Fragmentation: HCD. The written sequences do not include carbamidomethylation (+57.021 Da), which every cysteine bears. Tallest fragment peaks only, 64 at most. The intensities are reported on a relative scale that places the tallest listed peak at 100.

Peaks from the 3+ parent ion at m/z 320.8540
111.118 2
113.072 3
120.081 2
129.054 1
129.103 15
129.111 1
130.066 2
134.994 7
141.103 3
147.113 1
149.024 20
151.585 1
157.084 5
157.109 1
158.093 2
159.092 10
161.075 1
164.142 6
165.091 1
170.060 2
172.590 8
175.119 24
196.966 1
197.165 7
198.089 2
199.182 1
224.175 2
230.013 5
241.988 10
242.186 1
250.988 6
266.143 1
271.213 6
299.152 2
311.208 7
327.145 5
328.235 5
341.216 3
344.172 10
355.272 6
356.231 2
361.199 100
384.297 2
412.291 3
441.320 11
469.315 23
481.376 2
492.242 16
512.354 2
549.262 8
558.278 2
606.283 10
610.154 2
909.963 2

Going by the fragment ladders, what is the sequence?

With a charge of 3+, the precursor at m/z 320.8540 amounts to 959.540 Da as a neutral molecule.

From a start of water plus a proton (19.018), the y ions read from the C-terminal end:
y1 175.119: +156.101 = R
y2 361.199: +186.080 = W
y3 492.242: +131.043 = M
y4 549.262: +57.020 = G
y5 606.283: +57.021 = G
Between the last y ion and the whole peptide (MH+): 354.26 = a gap (residues unknown)

From the N-terminus, the b series, with one proton (1.007) as its origin:
b2 242.186: +241.179 = a gap that may be K + L/I (this step gives no order)
b3 355.272: +113.086 = L/I
b4 412.291: +57.019 = G
b5 469.315: +57.024 = G
From the last b ion to the whole peptide (MH+, less water): 473.22 = a gap (residues unknown)

Sequence with mass gaps: [241.179]LGGMWR. I and L are not distinguished.

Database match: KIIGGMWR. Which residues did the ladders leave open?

The gap of 241.179 is KI, calculated 241.179.
The whole peptide comes to 959.537 Da, against 959.540 measured.

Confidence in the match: almost certain
Marked peaks:
ion	m/z
y_2	361.199
y_1	175.119
b_5	469.315
y_3	492.242
a_5	441.320
y_2-NH3	344.172
imm W	159.092
y_5	606.283
y_2-NH3²⁺	172.590
y_4	549.262
b_3	355.272
b_4	412.291
a_4	384.297
y_1-NH3	158.093
b_2-H2O	224.175
b_2	242.186
y_1-H2O	157.109